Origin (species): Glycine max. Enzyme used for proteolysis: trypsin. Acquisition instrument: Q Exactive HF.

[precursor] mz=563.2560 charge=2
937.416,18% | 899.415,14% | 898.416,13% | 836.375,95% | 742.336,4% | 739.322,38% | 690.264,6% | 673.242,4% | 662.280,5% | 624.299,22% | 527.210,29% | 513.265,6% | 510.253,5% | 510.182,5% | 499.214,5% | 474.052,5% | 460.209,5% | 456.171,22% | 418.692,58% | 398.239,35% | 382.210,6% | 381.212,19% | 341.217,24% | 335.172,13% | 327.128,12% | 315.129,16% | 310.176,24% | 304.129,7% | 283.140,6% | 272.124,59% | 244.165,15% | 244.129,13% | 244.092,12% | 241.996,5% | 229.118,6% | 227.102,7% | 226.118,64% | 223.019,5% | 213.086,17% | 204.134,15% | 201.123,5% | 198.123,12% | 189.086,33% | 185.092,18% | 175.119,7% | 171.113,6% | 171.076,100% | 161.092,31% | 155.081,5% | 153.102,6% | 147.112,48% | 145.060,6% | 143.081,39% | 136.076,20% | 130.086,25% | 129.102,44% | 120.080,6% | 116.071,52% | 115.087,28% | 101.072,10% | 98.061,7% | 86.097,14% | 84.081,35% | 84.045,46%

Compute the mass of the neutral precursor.
From (m/z − 1.00728) × 2 we get 1124.497 Da.

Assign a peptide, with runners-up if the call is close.
STTPDNEAYK
Est. probability: 0.99

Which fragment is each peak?
147.112: y1; 310.176: y2; 381.212: y3; 510.253: y4; 624.299: y5; 739.322: y6; 836.375: y7; 418.692: y7^2; 937.416: y8; 189.086: b2; 129.102: y1-18; 130.086: y1-17; 460.209: y8-18^2; 171.076: b2-18; 272.124: b3-18; 161.092: a2; 185.092: int PD-28; 213.086: int PD; 244.092: int NE; 315.129: int NEA; 327.128: int PDN; 456.171: int PDNE; 527.210: int PDNEA; 84.045: E-18 immonium; 84.081: K-17 immonium; 136.076: Y immonium

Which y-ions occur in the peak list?
y1, y2, y3, y4, y5, y6, y7 and y8.

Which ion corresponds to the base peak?
The peak at m/z 171.076 is the ion b2-18, which here means the first 2 residues (ST), charge 1+ after loss of water.